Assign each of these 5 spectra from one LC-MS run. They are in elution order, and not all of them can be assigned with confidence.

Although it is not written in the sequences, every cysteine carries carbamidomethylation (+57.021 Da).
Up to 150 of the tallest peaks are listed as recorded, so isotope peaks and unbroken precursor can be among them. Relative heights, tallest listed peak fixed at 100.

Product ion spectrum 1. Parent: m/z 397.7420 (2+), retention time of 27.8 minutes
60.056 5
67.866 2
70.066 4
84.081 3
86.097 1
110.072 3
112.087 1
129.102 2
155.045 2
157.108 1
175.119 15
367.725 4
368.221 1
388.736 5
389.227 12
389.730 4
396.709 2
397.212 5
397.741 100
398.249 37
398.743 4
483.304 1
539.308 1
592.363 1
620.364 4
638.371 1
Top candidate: RVGLGHR
Confidence: 0.80
Interpreted peaks: {"86.097": "imm. L/I", "110.072": "imm. H", "112.087": "imm. R-NH3", "157.108": "y1-H2O", "175.119": "y1", "388.736": "p-H2O(2+)", "389.227": "p-NH3(2+)", "389.730": "p-NH3(2+) iso1", "397.741": "p(2+)", "483.304": "b5", "539.308": "y5", "620.364": "b6", "638.371": "y6"}

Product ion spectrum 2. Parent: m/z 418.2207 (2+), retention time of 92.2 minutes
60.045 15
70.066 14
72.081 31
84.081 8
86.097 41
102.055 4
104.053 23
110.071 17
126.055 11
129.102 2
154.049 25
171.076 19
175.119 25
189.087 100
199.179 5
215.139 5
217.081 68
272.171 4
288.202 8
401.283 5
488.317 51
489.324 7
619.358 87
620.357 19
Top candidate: SEMSILR
Confidence: 0.90
PTMs: none
Mass error: -0.1 ppm
Stretches of unproven order: S1-E2
Interpreted peaks: {"60.045": "a1", "86.097": "imm. L/I", "102.055": "imm. E", "104.053": "imm. M", "175.119": "y1", "189.087": "a2", "217.081": "b2", "288.202": "y2", "401.283": "y3", "488.317": "y4", "489.324": "y4 iso1", "619.358": "y5", "620.357": "y5 iso1"}

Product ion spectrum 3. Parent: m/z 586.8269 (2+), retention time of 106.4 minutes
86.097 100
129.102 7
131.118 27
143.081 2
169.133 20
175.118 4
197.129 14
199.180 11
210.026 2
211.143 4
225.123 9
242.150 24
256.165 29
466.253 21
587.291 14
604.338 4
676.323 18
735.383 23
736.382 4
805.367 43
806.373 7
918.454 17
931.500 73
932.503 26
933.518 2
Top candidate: LQPVMTLQSR
Confidence: 0.85
PTMs: none
Mass error: +0.8 ppm
Stretches of unproven order: L1-Q2, P3-V4, T6-S9
Interpreted peaks: {"86.097": "imm. L/I", "169.133": "int(PV-CO)", "175.118": "y1", "197.129": "int(PV)", "225.123": "b2-NH3", "242.150": "b2", "466.253": "y8(2+)", "604.338": "y5", "735.383": "y6", "736.382": "y6 iso1", "931.500": "y8", "932.503": "y8 iso1"}

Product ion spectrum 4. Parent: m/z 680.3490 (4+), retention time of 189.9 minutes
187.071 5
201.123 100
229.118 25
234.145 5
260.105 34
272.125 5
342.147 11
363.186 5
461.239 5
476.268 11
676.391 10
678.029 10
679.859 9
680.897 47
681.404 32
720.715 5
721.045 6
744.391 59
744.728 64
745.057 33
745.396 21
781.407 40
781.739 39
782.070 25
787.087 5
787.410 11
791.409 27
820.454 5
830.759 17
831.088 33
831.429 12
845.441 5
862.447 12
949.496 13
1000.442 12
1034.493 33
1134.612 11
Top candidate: EVMQAEAAAKAEAAAAAGKEFLVENAK
Confidence: 0.90
PTMs: none
Mass error: -0.9 ppm
Stretches of unproven order: E1-V2, M3-Q4, E6-K10, A11-A17, G18-K19, F21-V23, E24-K27
Interpreted peaks: {"201.123": "a2", "229.118": "b2", "260.105": "int(MQ)", "272.125": "int(AEA)", "342.147": "b3-H2O", "461.239": "y4", "720.715": "y22(3+)", "721.045": "y22(3+) iso1", "744.391": "y23(3+)", "744.728": "y23(3+) iso1", "745.057": "y23(3+) iso2", "745.396": "y23(3+) iso3", "820.454": "y7", "830.759": "y25(3+)", "831.088": "y25(3+) iso1", "831.429": "y25(3+) iso2", "845.441": "y17(2+)", "949.496": "y8", "1134.612": "y10"}
Another precursor seems to contribute: TVFEAMAAGEGDADSIIESK, charge 3, m/z 680.99; its peaks: y2 234.145, y3 363.186, y4 476.268, y7 791.409, y8 862.447, y10 1034.493

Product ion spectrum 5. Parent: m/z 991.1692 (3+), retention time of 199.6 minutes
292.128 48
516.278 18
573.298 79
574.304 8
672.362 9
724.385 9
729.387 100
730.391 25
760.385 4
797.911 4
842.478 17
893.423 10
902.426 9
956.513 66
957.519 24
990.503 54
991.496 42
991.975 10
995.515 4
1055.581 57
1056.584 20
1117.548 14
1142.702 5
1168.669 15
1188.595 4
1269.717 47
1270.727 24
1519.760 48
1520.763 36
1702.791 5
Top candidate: YQMPAYHLIAADGDGVTLVNIGVGPSNAK
Confidence: 0.90
PTMs: none
Mass error: -1.7 ppm
Stretches of unproven order: Y1-Q2, M3-I9, A11-V16, P25-K29
Interpreted peaks: {"292.128": "b2", "516.278": "y5", "573.298": "y6", "574.304": "y6 iso1", "672.362": "y7", "729.387": "y8", "730.391": "y8 iso1", "842.478": "y9", "893.423": "b17-H2O(2+)", "902.426": "b17(2+)", "956.513": "y10", "957.519": "y10 iso1", "1055.581": "y11", "1056.584": "y11 iso1", "1117.548": "b9", "1168.669": "y12", "1188.595": "b10", "1269.717": "y13", "1270.727": "y13 iso1", "1702.791": "b16"}

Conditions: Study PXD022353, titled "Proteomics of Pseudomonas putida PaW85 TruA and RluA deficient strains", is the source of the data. Derived from Pseudomonas putida KT2440. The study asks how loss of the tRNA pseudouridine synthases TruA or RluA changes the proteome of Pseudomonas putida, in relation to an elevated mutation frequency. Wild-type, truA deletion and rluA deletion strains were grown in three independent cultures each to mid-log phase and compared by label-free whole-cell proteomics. Proteins were proteolysed with trypsin. The spectra were recorded on LTQ Orbitrap XL.